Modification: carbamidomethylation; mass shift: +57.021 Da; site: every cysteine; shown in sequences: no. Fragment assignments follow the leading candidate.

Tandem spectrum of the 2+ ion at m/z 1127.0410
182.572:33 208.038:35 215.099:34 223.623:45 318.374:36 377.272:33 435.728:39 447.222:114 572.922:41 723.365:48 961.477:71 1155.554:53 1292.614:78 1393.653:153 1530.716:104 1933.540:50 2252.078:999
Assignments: y9 at 1155.554 | y10 +H at 1292.614 | y11 +T at 1393.653 | y12 +H at 1530.716 | b4 at 447.222 | b6 +IY at 723.365 | b8 +HT at 961.477
Candidate peptides: {"AFLDIYHTHEEYSVNMRK": "90%"}
Mass error: -0.4 ppm | Share of listed intensity explained: 32% | Protein match: Glutamate dehydrogenase (gdhA, A0A060HPJ2) | Position in protein: 379-396 | Taxon: Nitrososphaera viennensis | Neutral mass: 2252.067 Da | Order not fixed by the main ion series: A1-D4, I5-Y6, E10-K18

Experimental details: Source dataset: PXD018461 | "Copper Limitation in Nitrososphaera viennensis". Sampled organism(s): Nitrososphaera viennensis EN76. Recorded for this sample: strain: EN76; material: cells; treatment: copper limitation (TETA chelator); time: 13 days; extract: TRIzol protein extract. For digestion, trypsin was used. Instrument used: Q Exactive Plus. Peaks come from MaxQuant's processed lists, in which most multiply charged fragments are given as 1+.